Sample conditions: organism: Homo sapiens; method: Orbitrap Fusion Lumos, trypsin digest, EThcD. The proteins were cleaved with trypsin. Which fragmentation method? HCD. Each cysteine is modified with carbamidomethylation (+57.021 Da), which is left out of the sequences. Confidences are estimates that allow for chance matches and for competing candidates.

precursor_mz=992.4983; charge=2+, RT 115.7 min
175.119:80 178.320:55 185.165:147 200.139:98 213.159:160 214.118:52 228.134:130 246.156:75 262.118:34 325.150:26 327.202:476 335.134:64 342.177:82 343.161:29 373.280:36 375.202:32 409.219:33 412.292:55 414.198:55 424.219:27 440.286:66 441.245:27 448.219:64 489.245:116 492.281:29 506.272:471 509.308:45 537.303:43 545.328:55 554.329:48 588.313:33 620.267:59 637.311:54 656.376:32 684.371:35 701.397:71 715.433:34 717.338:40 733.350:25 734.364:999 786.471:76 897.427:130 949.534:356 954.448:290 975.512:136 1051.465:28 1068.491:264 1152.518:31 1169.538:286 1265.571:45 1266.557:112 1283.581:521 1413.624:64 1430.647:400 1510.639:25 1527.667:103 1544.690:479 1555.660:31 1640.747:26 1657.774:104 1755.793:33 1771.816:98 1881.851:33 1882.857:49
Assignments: 734.36 -> y6+ | 1283.58 -> y11+ | 1544.69 -> y13+ | 327.20 -> b3+ | 506.27 -> y4+ | 1430.65 -> y12+ | 954.45 -> y8+ | 1169.54 -> y10+ | 1068.49 -> y9+ | 213.16 -> b2+ | 185.17 -> a2+ | 228.13 -> int NL | 897.43 -> y7+ | 489.25 -> y4-NH3+ | 1266.56 -> y11-NH3+ | 1657.77 -> y14+ | 1527.67 -> y13-NH3+ | 200.14 -> int NL-CO | 1771.82 -> y15+ | 342.18 -> int NLN | 175.12 -> y1+ | 246.16 -> y2+ | 701.40 -> b6+ | 440.29 -> b4+ | 1413.62 -> y12-NH3+ | 335.13 -> int NGY | 412.29 -> a4+ | 637.31 -> y5+ | 214.12 -> int VN | 554.33 -> b5+ | 1265.57 -> y11-H2O+ | 537.30 -> b5-NH3+ | 717.34 -> y6-NH3+ | 684.37 -> b6-NH3+ | 262.12 -> int NF | 409.22 -> y3+ | 375.20 -> int LNF | 1152.52 -> y10-NH3+ | 1051.47 -> y9-NH3+ | 441.25 -> int VNLN | 1640.75 -> y14-NH3+
First choice: IVNLNFNTNGYPMPYAR, 90%
Modified residues: none | Chemical formula: C90H134N24O25S | Calculated monoisotopic mass: 1982.9673 Da | Error: +7.4 ppm | Bonds covered: 15 of 16 | Observed mass: 1982.982 Da